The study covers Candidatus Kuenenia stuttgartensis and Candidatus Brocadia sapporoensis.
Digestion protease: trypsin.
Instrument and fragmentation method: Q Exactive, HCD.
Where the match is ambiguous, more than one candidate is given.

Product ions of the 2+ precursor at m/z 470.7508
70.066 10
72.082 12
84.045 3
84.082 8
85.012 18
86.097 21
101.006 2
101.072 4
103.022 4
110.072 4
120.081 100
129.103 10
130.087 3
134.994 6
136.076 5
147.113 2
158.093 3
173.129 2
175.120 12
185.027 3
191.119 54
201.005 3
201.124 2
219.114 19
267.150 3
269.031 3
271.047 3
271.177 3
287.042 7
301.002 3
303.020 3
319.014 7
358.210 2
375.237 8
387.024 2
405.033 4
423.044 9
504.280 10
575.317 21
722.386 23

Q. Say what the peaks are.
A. y1 = 175.12; y3 = 375.24; y4 = 504.28; y5 = 575.32; y6 = 722.39; b2 = 219.11; y1-NH3 = 158.09; y2-NH3 = 271.18; y3-NH3 = 358.21; a2 = 191.12; internal SL-CO = 173.13; internal SL = 201.12; imm E-H2O = 84.05; imm L/I = 86.10; imm F = 120.08

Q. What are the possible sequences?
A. {"AFFAESLR": "99%"}